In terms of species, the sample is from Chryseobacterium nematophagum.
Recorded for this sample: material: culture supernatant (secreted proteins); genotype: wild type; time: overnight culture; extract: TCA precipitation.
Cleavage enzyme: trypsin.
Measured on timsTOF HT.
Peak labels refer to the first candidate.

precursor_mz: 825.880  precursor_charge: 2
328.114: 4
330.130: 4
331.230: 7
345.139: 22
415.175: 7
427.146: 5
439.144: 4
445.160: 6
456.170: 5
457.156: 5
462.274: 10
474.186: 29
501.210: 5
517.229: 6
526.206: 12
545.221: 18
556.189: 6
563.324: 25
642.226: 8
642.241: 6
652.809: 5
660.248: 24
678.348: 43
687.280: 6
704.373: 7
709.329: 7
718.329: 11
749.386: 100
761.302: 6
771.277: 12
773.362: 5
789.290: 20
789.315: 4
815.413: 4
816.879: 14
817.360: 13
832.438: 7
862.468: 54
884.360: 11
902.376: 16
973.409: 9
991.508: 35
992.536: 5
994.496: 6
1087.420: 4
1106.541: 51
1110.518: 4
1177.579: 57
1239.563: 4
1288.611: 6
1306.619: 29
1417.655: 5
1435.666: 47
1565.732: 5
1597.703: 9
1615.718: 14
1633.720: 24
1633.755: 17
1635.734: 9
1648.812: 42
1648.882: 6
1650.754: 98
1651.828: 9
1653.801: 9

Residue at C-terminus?
Residue: lysine (K).

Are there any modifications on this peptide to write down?
No, there is none to report.

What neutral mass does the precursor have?
1649.745 Da [(m/z − 1.00728) × 2].

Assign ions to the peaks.
331.230 = y3 +IAK; 462.274 = y4 +M; 563.324 = y5 +T; 678.348 = y6 +D; 749.386 = y7 +A; 862.468 = y8 +L; 991.508 = y9 +E; 1106.541 = y10 +D; 1177.579 = y11 +A; 1306.619 = y12 +E; 1435.666 = y13 +E; 718.329 = y13^2+; 345.139 = b3 +SQE; 474.186 = b4 +E; 545.221 = b5 +A; 660.248 = b6 +D; 789.290 = b7 +E; 902.376 = b8 +L; 973.409 = b9 +A; 1288.611 = y12-18; 1417.655 = y13-18; 709.329 = y13-18^2+; 773.362 = y14-18^2+; 328.114 = b3-17; 456.170 = b4-18; 457.156 = b4-17; 642.241 = b6-18; 771.277 = b7-18; 884.360 = b8-18; 517.229 = a5; 816.879 = p-18^2+; 817.360 = p-17^2+; 1650.754 = p; 330.130 = internal EEA; 445.160 = internal EEAD

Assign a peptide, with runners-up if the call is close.
SQEEADELADTMIAK [99%]

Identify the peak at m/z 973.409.
The ion b9 accounts for m/z 973.409: the first 9 residues (SQEEADELA), charge 1+.

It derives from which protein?
Phosphoglucosamine mutase (glmM, A0A3M7LF06), residues 441 to 455.

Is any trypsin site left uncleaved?
None.